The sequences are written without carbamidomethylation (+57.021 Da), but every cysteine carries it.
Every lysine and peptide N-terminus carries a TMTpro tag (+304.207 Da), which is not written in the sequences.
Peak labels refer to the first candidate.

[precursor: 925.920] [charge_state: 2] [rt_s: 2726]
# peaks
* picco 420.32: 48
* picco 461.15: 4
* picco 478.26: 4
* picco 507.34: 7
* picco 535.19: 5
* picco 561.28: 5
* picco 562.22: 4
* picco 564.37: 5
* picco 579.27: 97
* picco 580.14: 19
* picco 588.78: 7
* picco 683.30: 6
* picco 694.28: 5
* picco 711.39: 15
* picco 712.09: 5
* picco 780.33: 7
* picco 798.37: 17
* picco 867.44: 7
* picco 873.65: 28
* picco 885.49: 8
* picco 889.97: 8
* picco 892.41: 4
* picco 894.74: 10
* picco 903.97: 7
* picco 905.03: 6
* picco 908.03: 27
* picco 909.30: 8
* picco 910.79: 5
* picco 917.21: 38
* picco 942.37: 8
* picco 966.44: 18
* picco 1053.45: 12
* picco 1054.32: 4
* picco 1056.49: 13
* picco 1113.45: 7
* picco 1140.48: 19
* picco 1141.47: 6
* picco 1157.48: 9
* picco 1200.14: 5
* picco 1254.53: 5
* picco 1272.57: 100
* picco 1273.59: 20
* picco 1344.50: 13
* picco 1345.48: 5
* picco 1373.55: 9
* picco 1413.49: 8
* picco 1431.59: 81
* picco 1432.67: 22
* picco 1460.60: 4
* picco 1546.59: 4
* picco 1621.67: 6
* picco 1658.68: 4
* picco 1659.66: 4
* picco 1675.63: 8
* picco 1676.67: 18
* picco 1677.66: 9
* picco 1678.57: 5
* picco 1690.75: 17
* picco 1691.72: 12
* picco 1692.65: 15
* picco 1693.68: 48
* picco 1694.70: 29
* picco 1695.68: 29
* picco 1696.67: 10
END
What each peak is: 478.26 -> y(4); 579.27 -> y(5); 694.28 -> y(6); 909.30 -> y(8); 966.44 -> y(9); 1053.45 -> y(10); 1140.48 -> y(11); 1344.50 -> y(13); 1431.59 -> y(14); 420.32 -> b(1); 507.34 -> b(2); 564.37 -> b(3); 711.39 -> b(4); 798.37 -> b(5); 885.49 -> b(6); 942.37 -> b(7); 1056.49 -> b(8); 1157.48 -> b(9); 1272.57 -> b(10); 1373.55 -> b(11); 1460.60 -> b(12); 1676.67 -> b(14); 461.15 -> y(4)-17; 561.28 -> y(5)-18; 892.41 -> y(8)-17; 1413.49 -> y(14)-18; 780.33 -> b(5)-18; 867.44 -> b(6)-18; 1254.53 -> b(10)-18; 1658.68 -> b(14)-18; 683.30 -> a(4); 917.21 -> parent-18^2+; 580.14 -> y(5) isotope; 1054.32 -> y(10) isotope; 1141.47 -> y(11) isotope; 1273.59 -> b(10) isotope; 1345.48 -> y(13) isotope; 1432.67 -> y(14) isotope; 1677.66 -> b(14) isotope
Call: DSGFSSGNTDTSSER
Match probability: 99%
Modified residues: only the fixed ones
Elemental formula: C67[13C]7H116N20[15N]2O33
Calculated monoisotopic mass: 1849.8251 Da
Explained intensity: 69%
Bond coverage: 13 of 14
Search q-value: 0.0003
Protein match: Mitogen-activated protein kinase kinase kinase 20 (MAP3K20, Q9NYL2)
Location: 656-670
Organism: Homo sapiens
Precursor neutral mass: 1849.825 Da
Stretches of unproven order: S13-E14

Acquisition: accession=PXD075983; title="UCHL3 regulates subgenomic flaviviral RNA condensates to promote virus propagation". Derived from Homo sapiens. Conditions of this sample: strain: HEK293; material: streptavidin pulldown of cell lysate; extract: biotinylated proteins (BASU proximity labelling, streptavidin enrichment); mixed conditions: ZIKV sfRNA-BoxB or control RNA motif, Zika virus or mock infection. The proteins were cleaved with trypsin. The fragmentation method was CID, and the measurements were made on Q Exactive HF. The fragment scans are low resolution (about ±0.5 m/z).